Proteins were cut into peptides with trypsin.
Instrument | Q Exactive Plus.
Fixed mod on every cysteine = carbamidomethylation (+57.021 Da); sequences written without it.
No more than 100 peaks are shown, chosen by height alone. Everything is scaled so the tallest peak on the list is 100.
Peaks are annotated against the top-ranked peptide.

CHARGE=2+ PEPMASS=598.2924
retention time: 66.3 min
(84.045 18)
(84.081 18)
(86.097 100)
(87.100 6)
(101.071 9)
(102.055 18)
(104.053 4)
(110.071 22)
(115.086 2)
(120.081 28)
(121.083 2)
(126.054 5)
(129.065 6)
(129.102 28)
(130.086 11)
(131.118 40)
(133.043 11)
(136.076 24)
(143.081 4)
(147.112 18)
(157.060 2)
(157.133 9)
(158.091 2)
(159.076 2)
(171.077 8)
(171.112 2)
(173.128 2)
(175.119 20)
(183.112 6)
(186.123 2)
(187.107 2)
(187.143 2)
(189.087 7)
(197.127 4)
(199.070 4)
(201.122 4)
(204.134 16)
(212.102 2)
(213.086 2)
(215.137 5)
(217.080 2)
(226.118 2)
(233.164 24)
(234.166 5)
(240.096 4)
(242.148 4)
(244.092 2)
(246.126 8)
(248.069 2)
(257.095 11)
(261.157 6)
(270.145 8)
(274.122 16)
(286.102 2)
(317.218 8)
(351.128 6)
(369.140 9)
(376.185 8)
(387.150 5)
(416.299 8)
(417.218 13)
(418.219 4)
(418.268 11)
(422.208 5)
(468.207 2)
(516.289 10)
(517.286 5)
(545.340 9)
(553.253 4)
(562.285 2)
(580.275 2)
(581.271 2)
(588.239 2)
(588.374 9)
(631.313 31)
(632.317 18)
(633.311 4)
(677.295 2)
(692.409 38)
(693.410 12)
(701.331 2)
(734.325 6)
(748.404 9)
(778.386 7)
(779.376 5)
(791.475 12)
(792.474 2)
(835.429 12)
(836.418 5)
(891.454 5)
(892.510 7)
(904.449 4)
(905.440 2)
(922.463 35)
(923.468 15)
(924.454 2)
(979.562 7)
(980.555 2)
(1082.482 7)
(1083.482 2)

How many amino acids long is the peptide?
It contains 11 residues.

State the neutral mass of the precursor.
1194.570 Da = 2 × (m/z − 1.00728).

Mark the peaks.
y1 +K 147.112
y2 +G 204.134
y3 +L 317.218
y4 +T 418.268
y6 +GL 588.374
y7 +C 748.404
y8 +S 835.429
y9 +S 922.463
y10 +C 1082.482
b2 +LC 274.122
y1-H2O 129.102
y1-NH3 130.086
y2-H2O 186.123
y2-NH3 187.107
y9-H2O 904.449
y9-NH3 905.440
a2 246.126
imm K-NH3 84.081
imm L/I 86.097
imm C(cam) 133.043
imm L/I+i 87.100
y9+i 923.468
y10+i 1083.482

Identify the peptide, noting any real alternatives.
LCSSCGLTLGK (confidence 0.99)

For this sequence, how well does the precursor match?
The theoretical m/z is 598.2941, which gives an error of -2.9 ppm.